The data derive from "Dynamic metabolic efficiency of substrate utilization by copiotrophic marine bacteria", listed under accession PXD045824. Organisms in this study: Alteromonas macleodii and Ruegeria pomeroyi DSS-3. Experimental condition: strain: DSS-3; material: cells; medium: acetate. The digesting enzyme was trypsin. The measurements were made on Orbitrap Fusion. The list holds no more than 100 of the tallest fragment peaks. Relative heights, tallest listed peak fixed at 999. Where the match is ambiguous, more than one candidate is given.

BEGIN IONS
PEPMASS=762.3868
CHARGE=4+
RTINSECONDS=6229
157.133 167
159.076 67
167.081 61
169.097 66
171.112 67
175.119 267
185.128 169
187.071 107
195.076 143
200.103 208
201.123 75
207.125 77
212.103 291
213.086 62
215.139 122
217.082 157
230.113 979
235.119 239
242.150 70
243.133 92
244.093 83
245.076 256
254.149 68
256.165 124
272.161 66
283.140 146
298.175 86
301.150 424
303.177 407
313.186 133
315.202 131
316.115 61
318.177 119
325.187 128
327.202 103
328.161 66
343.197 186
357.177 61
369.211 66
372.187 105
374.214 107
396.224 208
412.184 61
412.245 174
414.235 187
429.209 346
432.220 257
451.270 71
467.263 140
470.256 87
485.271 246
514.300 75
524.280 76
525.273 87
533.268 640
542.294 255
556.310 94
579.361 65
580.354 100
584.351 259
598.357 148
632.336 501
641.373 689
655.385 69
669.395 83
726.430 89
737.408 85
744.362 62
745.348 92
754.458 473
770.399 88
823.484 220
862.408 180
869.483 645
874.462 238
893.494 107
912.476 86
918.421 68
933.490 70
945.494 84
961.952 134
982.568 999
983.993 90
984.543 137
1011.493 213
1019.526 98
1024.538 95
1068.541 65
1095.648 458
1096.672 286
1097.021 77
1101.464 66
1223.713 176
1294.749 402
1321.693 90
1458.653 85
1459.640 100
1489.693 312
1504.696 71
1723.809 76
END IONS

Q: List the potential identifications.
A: ASAIAALAGEGIVAQPHPAC[Carbamidomethyl]DTALEVTEGAR (prob. 99%)

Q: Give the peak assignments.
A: 230.11 (b3), 533.27 (y5), 632.34 (y6), 303.18 (y3), 1489.69 (y14), 212.10 (b3-18), 175.12 (y1), 432.22 (y4), 485.27 (b6), 874.46 (y8), 1011.49 (y19^2), 396.22 (b5-18), 414.24 (b5), 343.20 (b4), 862.41 (y16^2), 598.36 (b7), 467.26 (b6-18), 961.95 (y18^2), 313.19 (internal ALAG), 315.20 (a4), 325.19 (b4-18), 256.17 (internal AIA), 372.19 (y7-18^2), 327.20 (internal AIAA), 745.35 (y14^2), 912.48 (b11), 945.49 (y9), 244.09 (internal GEG), 669.40 (b8), 1723.81 (y16), 242.15 (internal LAG), 254.15 (internal SAI-18), 159.08 (b2), 272.16 (internal SAI), 357.18 (internal GEGI)
Probably mixed in: DEATGERLDNLEDPFKLYR, 3+, precursor 761.04. Ions: 245.08 (b2), 316.12 (b3), 579.36 (y4), 726.43 (y5), 823.48 (y6)